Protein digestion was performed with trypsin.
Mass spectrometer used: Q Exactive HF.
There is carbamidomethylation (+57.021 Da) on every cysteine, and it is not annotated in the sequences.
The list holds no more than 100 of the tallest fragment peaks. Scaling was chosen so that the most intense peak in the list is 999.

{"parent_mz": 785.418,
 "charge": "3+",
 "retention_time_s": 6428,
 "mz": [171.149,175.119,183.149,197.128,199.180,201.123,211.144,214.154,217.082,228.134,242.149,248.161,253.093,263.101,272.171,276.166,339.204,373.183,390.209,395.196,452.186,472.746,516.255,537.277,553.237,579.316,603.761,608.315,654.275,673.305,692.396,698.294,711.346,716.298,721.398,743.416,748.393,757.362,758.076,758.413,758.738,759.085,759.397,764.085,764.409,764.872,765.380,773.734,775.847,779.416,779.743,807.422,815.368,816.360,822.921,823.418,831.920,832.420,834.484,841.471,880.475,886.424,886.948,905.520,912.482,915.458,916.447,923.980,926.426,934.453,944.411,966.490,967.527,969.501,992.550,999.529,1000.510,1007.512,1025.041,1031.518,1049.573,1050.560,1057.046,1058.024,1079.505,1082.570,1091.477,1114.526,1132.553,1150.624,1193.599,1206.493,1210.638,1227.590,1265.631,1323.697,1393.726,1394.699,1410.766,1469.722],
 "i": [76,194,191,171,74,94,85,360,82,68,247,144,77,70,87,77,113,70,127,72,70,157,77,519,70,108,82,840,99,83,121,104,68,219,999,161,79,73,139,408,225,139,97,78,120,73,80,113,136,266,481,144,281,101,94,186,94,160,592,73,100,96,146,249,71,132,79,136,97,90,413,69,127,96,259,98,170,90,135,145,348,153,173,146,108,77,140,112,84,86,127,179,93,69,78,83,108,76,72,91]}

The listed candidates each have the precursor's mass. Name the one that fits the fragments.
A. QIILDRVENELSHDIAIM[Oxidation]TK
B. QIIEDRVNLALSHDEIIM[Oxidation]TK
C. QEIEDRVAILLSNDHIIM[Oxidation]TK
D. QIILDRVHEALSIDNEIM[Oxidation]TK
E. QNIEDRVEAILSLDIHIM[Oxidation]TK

The peptide is QIILDRVENELSHDIAIM[Oxidation]TK (A). For the b and y ions, the match counts are 15 for A, 6 for B, 5 for C, 6 for D and 5 for E.

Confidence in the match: 99%
Identified fragments: 779.743: precursor-NH3^3+ | 214.154: a2 | 779.416: precursor-H2O^3+ | 242.149: b2 | 823.418: b14-NH3^2+ | 1057.046: y18^2+ | 1000.510: y17^2+ | 832.420: b14^2+ isotope | 472.746: y8^2+ | 1031.518: y9 | 807.422: y7 | 248.161: y2 | 923.980: b16^2+ | 915.458: b16-NH3^2+ | 1193.599: b10-NH3 | 692.396: y6 | 1393.726: b12-NH3 | 579.316: y5 | 831.920: b14^2+ | 822.921: b14-H2O^2+ | 1210.638: b10 | 764.085: precursor-CH4SO^3+ | 516.255: y9^2+ | 1410.766: b12 | 395.196: y3